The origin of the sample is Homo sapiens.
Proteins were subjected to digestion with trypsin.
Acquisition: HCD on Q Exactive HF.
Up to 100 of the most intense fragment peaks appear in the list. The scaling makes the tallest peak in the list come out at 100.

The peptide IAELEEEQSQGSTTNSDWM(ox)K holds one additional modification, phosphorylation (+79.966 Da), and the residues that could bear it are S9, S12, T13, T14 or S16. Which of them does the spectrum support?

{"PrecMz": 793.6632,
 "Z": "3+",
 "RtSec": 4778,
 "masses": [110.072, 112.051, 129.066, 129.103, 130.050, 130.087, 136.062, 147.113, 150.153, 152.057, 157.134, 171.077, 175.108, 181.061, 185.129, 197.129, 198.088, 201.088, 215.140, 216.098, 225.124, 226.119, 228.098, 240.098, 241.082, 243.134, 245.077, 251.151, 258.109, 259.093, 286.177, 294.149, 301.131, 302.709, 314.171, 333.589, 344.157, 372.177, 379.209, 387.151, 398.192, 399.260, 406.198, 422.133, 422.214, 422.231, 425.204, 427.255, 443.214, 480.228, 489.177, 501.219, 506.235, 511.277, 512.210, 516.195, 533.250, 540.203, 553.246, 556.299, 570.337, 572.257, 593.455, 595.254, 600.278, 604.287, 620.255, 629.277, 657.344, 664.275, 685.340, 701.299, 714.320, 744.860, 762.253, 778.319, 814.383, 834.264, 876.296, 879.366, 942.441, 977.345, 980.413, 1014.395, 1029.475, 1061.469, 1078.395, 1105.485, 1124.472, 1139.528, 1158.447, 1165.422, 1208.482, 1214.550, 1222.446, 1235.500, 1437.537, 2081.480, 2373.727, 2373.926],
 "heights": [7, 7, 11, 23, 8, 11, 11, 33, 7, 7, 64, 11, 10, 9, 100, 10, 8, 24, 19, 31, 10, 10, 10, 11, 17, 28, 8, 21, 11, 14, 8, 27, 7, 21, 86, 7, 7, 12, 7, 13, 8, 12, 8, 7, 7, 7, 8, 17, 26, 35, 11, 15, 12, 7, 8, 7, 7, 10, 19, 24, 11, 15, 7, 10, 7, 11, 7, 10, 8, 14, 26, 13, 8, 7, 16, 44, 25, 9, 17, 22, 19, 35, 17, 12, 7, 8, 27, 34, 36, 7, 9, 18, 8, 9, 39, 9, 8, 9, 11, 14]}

The modified site is S16, giving IAELEEEQSQGSTTNS(ph)DWM(ox)K. A fit to y_5 at 762.253 and y_6 at 876.296 is obtained with S16 and not with T14. A modification at S16 accounts for y_5 at 762.253, y_6 at 876.296 and y_7 at 977.345, whereas one at T13 does not. S16, not S12, is consistent with y_6 at 876.296, y_7 at 977.345 and y_8 at 1078.395.

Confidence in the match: almost certain
Fragment ions:
* 147.113 = y_1
* 294.149 = y_2
* 480.228 = y_3
* 595.254 = y_4
* 762.253 = y_5
* 876.296 = y_6
* 977.345 = y_7
* 489.177 = y_7^2+
* 1078.395 = y_8
* 1165.422 = y_9
* 1222.446 = y_10
* 1437.537 = y_12
* 185.129 = b_2
* 314.171 = b_3
* 427.255 = b_4
* 556.299 = b_5
* 685.340 = b_6
* 814.383 = b_7
* 942.441 = b_8
* 1029.475 = b_9
* 1214.550 = b_11
* 129.103 = y_1-18
* 130.087 = y_1-17
* 664.275 = y_5-98
* 778.319 = y_6-98
* 879.366 = y_7-98
* 980.413 = y_8-98
* 1014.395 = y_8-64
* 1124.472 = y_10-98
* 1158.447 = y_10-64
* 1139.528 = b_10-18
* 157.134 = a_2
* 286.177 = a_3
* 399.260 = a_4
* 657.344 = a_6
* 198.088 = internal QS-18
* 201.088 = internal AE
* 215.140 = internal EL-28
* 216.098 = internal QS
* 225.124 = internal EL-18
* 240.098 = internal EQ-18
* 241.082 = internal EE-18
* 243.134 = internal EL
* 258.109 = internal EQ
* 259.093 = internal EE
* 344.157 = internal QSQ
* 372.177 = internal ELE
* 387.151 = internal EEQ
* 443.214 = internal AELE
* 501.219 = internal ELEE
* 516.195 = internal EEEQ